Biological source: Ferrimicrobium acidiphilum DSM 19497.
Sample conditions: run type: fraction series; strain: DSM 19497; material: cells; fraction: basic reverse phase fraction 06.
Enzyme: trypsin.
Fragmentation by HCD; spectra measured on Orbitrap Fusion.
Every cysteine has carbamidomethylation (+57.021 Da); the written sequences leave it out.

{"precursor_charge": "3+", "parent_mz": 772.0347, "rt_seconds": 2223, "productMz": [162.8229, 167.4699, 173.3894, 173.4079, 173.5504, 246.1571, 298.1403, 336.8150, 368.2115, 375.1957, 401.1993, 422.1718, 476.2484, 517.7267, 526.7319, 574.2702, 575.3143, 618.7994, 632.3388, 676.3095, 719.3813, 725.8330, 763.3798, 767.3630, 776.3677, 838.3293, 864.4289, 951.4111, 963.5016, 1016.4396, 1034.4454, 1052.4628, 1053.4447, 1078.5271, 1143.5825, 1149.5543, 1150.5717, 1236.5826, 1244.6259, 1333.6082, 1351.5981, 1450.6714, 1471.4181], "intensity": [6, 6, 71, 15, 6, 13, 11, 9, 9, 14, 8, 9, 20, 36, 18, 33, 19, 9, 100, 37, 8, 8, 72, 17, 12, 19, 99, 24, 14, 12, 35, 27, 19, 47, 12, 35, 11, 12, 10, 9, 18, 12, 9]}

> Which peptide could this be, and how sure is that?
Q(deam)HPSEEEITLADVTMGVTEAR
Reliability: 0.90

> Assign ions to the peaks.
y2 (246.16), y3 (375.20), y4 (476.25), y5 (575.31), y6 (632.34), y7 (763.38), y8 (864.43), y9 (963.50), y10 (1078.53), y11 (1149.55), b7 (838.33), b8 (951.41), b9 (1052.46), b9(2+) (526.73), b11 (1236.58), b11(2+) (618.80), b12 (1351.60), b12(2+) (676.31), b13 (1450.67), b13(2+) (725.83), b14(2+) (776.37), y12-H2O (1244.63), b9-H2O (1034.45), b9-H2O(2+) (517.73), b10-H2O(2+) (574.27), b12-H2O (1333.61), b14-H2O(2+) (767.36)

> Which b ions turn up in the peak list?
b7, b8, b9, b11, b12, b13 and b14.

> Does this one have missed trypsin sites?
Zero.